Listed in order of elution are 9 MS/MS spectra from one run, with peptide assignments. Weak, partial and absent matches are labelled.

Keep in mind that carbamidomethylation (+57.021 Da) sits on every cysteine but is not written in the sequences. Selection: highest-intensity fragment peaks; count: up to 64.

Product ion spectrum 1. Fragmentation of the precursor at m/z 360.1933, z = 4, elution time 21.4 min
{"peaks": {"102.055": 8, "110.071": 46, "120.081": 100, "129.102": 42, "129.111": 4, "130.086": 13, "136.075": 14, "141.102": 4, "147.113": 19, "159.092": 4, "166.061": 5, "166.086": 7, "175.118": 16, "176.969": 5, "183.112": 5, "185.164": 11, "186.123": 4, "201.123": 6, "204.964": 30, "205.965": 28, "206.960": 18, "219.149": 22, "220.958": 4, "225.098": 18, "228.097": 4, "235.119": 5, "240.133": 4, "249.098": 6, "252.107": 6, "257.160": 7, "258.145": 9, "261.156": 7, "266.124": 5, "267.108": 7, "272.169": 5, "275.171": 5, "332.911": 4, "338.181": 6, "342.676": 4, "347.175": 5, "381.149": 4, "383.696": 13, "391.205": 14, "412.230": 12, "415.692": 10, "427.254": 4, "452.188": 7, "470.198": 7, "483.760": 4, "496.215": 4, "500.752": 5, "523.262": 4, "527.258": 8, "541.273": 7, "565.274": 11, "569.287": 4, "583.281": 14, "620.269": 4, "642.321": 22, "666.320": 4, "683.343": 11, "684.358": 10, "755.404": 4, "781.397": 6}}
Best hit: VLSHSSALTEHQK with an M+1 precursor
ID confidence: 0.99
Elemental formula: C61H101N19O21
Cleavages seen: 8 of 12
Organism: Homo sapiens
Measured neutral mass: 1436.744 Da (M+1 peak)
Order taken from the database: V1-S3, S5-A7
Peak labels: 110.071: imm. H, 129.102: y1-H2O, 642.321: y5, 147.113: y1, 130.086: y1-NH3, 412.230: y3, 185.164: a2, 258.145: y2-NH3, 102.055: imm. E, 541.273: y4, 257.160: y2-H2O, 338.181: internal LSH, 500.752: y9++, 275.171: y2, 569.287: y10++, 755.404: y6, 523.262: y4-H2O, 496.215: internal TEHQ

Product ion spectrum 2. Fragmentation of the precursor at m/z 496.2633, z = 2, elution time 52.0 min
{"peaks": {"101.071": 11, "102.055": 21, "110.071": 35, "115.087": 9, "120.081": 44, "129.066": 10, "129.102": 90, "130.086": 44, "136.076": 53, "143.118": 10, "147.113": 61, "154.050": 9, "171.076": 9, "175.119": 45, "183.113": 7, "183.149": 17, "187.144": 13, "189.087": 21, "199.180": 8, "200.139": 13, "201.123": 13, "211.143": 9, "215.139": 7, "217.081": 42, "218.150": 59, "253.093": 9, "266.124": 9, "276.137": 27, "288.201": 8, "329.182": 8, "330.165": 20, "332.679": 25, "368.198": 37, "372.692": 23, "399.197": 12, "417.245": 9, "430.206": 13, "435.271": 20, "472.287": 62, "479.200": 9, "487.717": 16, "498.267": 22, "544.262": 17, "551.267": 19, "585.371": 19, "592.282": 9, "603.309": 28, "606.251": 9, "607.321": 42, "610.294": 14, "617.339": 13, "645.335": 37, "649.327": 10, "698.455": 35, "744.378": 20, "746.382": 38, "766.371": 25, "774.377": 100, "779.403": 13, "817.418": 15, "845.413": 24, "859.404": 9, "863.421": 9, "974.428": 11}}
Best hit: [Formyl]-VRDVFEAK
ID confidence: 0.70
Measured neutral mass: 990.512 Da
Peak labels: 774.377: b6, 129.102: y1-H2O, 147.113: y1, 218.150: y2, 130.086: y1-NH3, 120.081: imm. F, 746.382: a6, 645.335: b5, 845.413: b7, 498.267: b4, 102.055: imm. E, 330.165: y3-NH3, 817.418: a7, 200.139: y2-H2O, 201.123: y2-NH3, 617.339: a5, 399.197: b3, 329.182: y3-H2O

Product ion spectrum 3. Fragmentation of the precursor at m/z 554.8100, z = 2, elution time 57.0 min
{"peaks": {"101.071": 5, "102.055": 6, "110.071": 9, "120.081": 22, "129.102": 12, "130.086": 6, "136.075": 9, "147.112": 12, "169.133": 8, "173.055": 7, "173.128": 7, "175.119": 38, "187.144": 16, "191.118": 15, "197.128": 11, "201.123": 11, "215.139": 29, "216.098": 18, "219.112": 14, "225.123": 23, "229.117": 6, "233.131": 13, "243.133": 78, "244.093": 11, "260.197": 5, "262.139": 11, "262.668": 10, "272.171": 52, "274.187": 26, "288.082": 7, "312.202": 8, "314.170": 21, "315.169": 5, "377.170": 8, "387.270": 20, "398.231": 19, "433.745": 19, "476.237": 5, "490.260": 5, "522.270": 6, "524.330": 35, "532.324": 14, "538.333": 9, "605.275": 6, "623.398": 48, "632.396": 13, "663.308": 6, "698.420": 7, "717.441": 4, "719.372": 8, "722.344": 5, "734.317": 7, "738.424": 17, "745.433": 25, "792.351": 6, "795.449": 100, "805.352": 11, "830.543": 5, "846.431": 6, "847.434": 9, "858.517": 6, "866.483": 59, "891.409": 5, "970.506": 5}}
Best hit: [Formyl]-TLAGDVHIVR
ID confidence: 0.85
Elemental formula: C48H81N15O15
Cleavages seen: 8 of 9
Organism: Homo sapiens
Measured neutral mass: 1107.605 Da
Order taken from the database: T1-L2
Peak labels: 795.449: y7, 243.133: b2, 866.483: y8, 623.398: y5, 175.119: y1, 524.330: y4, 215.139: a2, 274.187: y2, 225.123: b2-H2O, 314.170: b3, 387.270: y3, 433.745: y8++, 398.231: y7++, 738.424: y6, 244.093: internal AGD, 110.071: imm. H, 312.202: y5++, 173.055: internal GD, 102.055: a1, 722.344: b7

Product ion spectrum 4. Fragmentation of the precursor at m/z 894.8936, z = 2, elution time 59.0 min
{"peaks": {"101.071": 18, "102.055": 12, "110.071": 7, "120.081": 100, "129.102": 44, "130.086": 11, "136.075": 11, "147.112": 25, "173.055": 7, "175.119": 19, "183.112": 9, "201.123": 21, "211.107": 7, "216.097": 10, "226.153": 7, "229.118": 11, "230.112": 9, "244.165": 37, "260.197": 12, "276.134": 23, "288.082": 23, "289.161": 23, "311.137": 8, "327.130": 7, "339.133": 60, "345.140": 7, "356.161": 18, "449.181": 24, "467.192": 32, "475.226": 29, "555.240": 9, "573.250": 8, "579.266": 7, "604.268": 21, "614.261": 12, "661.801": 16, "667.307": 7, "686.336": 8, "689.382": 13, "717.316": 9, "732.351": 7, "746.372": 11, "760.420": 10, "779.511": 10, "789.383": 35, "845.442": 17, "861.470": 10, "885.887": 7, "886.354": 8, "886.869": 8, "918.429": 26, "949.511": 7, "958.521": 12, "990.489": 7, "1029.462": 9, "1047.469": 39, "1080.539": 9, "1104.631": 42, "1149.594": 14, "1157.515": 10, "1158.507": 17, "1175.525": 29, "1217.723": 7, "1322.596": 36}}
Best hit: [Formyl]-YFQFQEEGKEGENR
ID confidence: 0.85
Elemental formula: C78H109N21O28
Cleavages seen: 10 of 13
Organism: Homo sapiens
Measured neutral mass: 1787.773 Da
Order taken from the database: Y1-F2, G8-K9, G11-E12
Peak labels: 120.081: imm. F, 339.133: b2, 1047.469: y9, 1322.596: y11, 789.383: y7, 467.192: b3, 1175.525: y10, 475.226: y4, 918.429: y8, 449.181: b3-H2O, 276.134: internal FQ, 289.161: y2, 604.268: y5, 175.119: y1, 101.071: imm. Q, 1158.507: y10-NH3, 661.801: y11++, 102.055: imm. E, 614.261: b4, 136.075: imm. Y, 1157.515: y10-H2O, 717.316: y12-NH3++, 1029.462: y9-H2O, 311.137: a2, 579.266: y10-H2O++, 885.887: parent-H2O++

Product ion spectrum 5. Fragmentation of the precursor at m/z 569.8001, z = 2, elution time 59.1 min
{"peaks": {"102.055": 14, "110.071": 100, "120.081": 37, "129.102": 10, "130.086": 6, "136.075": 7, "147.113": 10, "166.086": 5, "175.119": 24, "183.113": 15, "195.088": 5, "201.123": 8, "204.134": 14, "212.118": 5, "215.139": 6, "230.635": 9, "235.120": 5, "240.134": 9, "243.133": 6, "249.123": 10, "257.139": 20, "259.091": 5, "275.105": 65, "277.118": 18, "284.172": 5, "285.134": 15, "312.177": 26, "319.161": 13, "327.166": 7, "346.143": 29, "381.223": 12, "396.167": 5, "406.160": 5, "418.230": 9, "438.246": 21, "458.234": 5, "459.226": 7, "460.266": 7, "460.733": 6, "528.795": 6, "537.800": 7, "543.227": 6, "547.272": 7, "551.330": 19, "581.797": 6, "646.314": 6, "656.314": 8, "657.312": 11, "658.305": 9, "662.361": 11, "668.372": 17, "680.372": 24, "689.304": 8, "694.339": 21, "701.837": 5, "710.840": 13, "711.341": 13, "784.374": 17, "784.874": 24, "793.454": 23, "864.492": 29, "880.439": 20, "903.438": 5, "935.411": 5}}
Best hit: [Formyl]-VM[Oxidation]ALELGPHK
ID confidence: 0.90
Elemental formula: C50H83N13O15S
Cleavages seen: 8 of 9
Organism: Homo sapiens
Measured neutral mass: 1137.586 Da
Order taken from the database: V1-M2
Peak labels: 110.071: imm. H, 275.105: b2, 346.143: b3, 864.492: y8, 680.372: y6, 793.454: y7, 438.246: y4, 551.330: y5, 102.055: imm. E, 381.223: y3, 662.361: y6-H2O, 147.113: y1, 129.102: y1-H2O, 459.226: b4, 537.800: parent-CH4SO++, 130.086: y1-NH3, 215.139: internal LE-CO, 243.133: internal LE, 284.172: y2, 235.120: internal PH

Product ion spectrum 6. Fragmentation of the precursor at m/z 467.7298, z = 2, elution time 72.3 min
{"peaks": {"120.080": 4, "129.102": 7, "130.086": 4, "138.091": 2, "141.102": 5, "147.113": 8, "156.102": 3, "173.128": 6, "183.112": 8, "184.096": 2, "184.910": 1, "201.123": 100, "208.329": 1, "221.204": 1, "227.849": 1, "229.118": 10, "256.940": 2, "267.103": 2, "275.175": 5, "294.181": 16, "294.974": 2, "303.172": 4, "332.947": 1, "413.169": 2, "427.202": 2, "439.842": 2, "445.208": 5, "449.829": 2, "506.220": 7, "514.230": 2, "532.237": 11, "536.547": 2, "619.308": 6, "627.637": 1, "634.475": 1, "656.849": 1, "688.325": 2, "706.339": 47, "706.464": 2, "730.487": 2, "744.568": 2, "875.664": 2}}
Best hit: DLSLD[Dehydrated]DFK
ID confidence: 0.45
Other candidates: DLSLDD[Dehydrated]FK (0.45)
Positional isomers that this scan does not fully resolve.
Organism: Homo sapiens
Measured neutral mass: 933.445 Da
Peak labels (first sequence): 201.123: a2, 706.339: y6, 294.181: y2, 229.118: b2, 147.113: y1, 129.102: y1-H2O, 506.220: y4, 619.308: y5, 130.086: y1-NH3, 120.080: imm. F, 688.325: y6-H2O, 413.169: internal SLD[Dehydrated]D

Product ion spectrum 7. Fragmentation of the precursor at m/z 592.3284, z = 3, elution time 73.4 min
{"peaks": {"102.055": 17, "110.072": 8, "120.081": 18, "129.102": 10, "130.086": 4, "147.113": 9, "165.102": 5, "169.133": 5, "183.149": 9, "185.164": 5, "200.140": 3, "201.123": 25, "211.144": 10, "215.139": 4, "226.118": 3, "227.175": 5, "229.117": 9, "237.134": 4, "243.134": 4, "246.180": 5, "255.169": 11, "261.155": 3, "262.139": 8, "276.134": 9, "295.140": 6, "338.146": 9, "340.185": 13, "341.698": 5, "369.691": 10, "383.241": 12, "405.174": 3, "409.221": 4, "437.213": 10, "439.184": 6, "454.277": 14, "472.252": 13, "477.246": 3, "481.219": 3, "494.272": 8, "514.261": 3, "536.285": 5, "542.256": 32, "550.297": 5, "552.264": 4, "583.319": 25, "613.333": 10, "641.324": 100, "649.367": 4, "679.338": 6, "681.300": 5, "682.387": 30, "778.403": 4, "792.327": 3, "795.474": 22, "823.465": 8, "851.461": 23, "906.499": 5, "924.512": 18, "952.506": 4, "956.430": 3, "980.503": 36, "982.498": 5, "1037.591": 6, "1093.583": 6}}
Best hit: [Formyl]-VREEVPLELVEAHVK
ID confidence: 0.80
Measured neutral mass: 1773.963 Da
Peak labels: 641.324: b5, 980.503: b8, 542.256: b4, 682.387: y6, 201.123: internal EV-CO, 583.319: y5, 851.461: b7, 795.474: y7, 924.512: y8, 102.055: imm. E, 454.277: y4, 340.185: internal PLE, 383.241: y3, 211.144: internal PL, 369.691: b6++, 437.213: internal VEAH, 129.102: y1-H2O, 613.333: a5, 147.113: y1, 183.149: internal PL-CO, 229.117: internal EV, 338.146: internal EAH, 823.465: a7, 110.072: imm. H, 1093.583: b9, 1037.591: y9, 246.180: y2, 341.698: y6++, 906.499: y8-H2O, 130.086: y1-NH3, 237.134: internal HV, 215.139: internal LE-CO, 952.506: a8, 243.134: internal LE, 514.261: a4

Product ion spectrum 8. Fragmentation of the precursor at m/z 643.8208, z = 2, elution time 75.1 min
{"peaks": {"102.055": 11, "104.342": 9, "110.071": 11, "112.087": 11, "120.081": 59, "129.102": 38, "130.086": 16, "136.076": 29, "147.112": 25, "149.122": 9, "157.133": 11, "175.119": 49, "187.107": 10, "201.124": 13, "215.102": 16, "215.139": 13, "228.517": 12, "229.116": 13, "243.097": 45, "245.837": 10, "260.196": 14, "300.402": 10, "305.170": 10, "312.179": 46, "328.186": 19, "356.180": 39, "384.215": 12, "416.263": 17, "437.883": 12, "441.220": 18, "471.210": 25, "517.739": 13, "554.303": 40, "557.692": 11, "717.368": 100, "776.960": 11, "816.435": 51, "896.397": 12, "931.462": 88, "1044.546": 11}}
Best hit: [Formyl]-DVLDVYIEHR
ID confidence: 0.85
Elemental formula: C57H87N15O19
Cleavages seen: 8 of 9
Organism: Homo sapiens
Measured neutral mass: 1285.627 Da
Order taken from the database: D1-V2
Peak labels: 717.368: y5, 931.462: y7, 816.435: y6, 175.119: y1, 312.179: y2, 243.097: b2, 554.303: y4, 356.180: b3, 136.076: imm. Y, 471.210: b4, 328.186: a3, 441.220: y3, 215.102: a2, 201.124: internal LD-CO, 229.116: internal LD, 1044.546: y8, 102.055: imm. E, 112.087: imm. R-NH3, 110.071: imm. H

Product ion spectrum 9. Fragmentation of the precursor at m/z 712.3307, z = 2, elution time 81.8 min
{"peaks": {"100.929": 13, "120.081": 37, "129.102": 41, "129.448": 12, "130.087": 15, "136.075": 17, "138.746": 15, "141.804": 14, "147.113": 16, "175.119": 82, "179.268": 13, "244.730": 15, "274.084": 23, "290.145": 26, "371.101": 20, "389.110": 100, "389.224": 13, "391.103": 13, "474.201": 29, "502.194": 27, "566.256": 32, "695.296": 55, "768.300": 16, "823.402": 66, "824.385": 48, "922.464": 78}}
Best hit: [Formyl]-MNDIVKEFEDR
ID confidence: 0.85
Elemental formula: C60H94N16O22S
Cleavages seen: 7 of 10
Organism: Homo sapiens
Measured neutral mass: 1422.647 Da
Order taken from the database: M1-N2, V5-K6, F8-E9
Peak labels: 389.110: b3, 175.119: y1, 922.464: y7, 695.296: y5, 120.081: imm. F, 566.256: y4, 474.201: a4, 502.194: b4, 290.145: y2, 274.084: b2, 371.101: b3-H2O

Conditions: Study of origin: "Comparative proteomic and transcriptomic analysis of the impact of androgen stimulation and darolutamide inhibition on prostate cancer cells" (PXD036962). Sample species: Homo sapiens. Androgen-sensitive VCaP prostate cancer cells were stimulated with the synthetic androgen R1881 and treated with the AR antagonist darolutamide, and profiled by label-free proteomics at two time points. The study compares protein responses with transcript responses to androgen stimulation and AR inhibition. Experimental condition: strain: VCaP; material: prostate cancer cell line. Protease used: trypsin. The spectra come from Q Exactive Plus, and fragmentation was by HCD.